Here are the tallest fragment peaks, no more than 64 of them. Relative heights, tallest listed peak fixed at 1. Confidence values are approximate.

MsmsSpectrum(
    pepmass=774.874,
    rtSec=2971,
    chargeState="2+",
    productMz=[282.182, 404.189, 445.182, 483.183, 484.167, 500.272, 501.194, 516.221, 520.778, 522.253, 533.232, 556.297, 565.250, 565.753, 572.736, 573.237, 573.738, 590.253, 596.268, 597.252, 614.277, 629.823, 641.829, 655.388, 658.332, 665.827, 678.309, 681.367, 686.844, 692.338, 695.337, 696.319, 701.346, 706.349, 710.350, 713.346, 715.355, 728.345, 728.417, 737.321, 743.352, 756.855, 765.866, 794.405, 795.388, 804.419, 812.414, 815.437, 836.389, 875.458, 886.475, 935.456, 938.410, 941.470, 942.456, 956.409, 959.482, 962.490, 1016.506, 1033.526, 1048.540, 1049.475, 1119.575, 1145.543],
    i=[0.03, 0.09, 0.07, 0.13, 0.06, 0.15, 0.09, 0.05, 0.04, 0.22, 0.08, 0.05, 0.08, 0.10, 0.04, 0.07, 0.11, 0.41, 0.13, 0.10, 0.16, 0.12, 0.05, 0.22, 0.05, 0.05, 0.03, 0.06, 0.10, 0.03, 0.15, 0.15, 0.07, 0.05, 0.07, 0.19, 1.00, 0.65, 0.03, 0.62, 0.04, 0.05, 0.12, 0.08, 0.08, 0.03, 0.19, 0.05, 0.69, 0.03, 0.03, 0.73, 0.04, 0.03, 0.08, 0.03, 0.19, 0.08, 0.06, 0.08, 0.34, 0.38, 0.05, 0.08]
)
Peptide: EADNAIVVFGEGGDR (probable)
PTMs: none | Molecular formula: C65H101N19O25 | Theoretical neutral mass: 1547.7216 Da | Share of listed intensity explained: 56% | Backbone bonds with an ion: 9 of 14 | Neutral mass: 1547.733 Da | Order taken from the database: A2-N4, G12-R15
Annotated peaks: 404.189: y4, 483.183: b5-18, 484.167: b5-17, 501.194: b5, 533.232: y5, 590.253: y6, 596.268: b6-18, 597.252: b6-17, 614.277: b6, 665.827: y13-18^2, 695.337: b7-18, 696.319: b7-17, 701.346: y14-18^2, 710.350: y14^2, 713.346: b7, 737.321: y7, 765.866: parent-18^2, 794.405: b8-18, 795.388: b8-17, 812.414: b8, 836.389: y8, 935.456: y9, 941.470: b9-18, 942.456: b9-17, 959.482: b9, 1016.506: b10, 1048.540: y10, 1119.575: y11, 1145.543: b11

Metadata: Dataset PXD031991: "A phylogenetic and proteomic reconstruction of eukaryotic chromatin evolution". Sample details: organism: Acanthamoeba castellanii; extract: acid-extracted histones. The proteins were cleaved with trypsin. The fragmentation method was CID, and the measurements were made on Orbitrap Fusion Lumos.